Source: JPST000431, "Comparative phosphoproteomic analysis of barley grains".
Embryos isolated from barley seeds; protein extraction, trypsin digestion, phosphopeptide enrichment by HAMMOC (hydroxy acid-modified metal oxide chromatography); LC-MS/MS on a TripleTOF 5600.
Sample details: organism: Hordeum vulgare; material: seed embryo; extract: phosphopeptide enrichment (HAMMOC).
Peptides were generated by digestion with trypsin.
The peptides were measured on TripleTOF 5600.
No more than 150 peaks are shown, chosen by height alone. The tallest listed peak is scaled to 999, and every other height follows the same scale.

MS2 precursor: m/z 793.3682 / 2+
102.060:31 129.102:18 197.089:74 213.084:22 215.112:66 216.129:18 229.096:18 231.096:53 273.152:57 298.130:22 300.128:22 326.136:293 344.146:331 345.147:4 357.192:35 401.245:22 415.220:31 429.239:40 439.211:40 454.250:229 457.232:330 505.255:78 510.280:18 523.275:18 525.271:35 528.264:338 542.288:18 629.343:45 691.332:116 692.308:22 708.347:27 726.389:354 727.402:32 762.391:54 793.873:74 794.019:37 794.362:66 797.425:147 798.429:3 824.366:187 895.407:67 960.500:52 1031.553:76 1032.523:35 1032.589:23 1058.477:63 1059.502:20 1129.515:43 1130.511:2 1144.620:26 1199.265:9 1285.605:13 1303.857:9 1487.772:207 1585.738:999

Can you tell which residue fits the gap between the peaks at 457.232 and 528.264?
The distance between the peaks is 71.032, which fits the residue mass of alanine (A), 71.037.

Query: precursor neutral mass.
1584.722 Da. Working: subtract the proton mass 1.00728 from the m/z, then multiply by 2.

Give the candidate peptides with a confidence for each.
* (ac)-ATELAYAPPMKS(ph)GK (confidence 99%)

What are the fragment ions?
824.366 y7 | 895.407 y8 | 1058.477 y9 | 1129.515 y10 | 344.146 b3 | 457.232 b4 | 528.264 b5 | 691.332 b6 | 129.102 y1-H2O | 273.152 y3-H3PO4 | 401.245 y4-H3PO4 | 629.343 y6-H3PO4 | 726.389 y7-H3PO4 | 797.425 y8-H3PO4 | 439.211 y8-H2O(2+) | 960.500 y9-H3PO4 | 1031.553 y10-H3PO4 | 1144.620 y11-H3PO4 | 197.089 b2-H2O | 326.136 b3-H2O | 1585.738 precursor | 231.096 internal TE | 415.220 internal TELA | 454.250 internal PPMK | 345.147 b3 isotope | 798.429 y8-H3PO4 isotope | 1130.511 y10 isotope

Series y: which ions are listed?
y7, y8, y9 and y10.

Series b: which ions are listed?
b3, b4, b5 and b6.

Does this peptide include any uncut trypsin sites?
Yes, 1: after K11.

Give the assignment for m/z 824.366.
At m/z 824.366: y7, corresponding to the last 7 residues (PPMKSGK), charge 1+.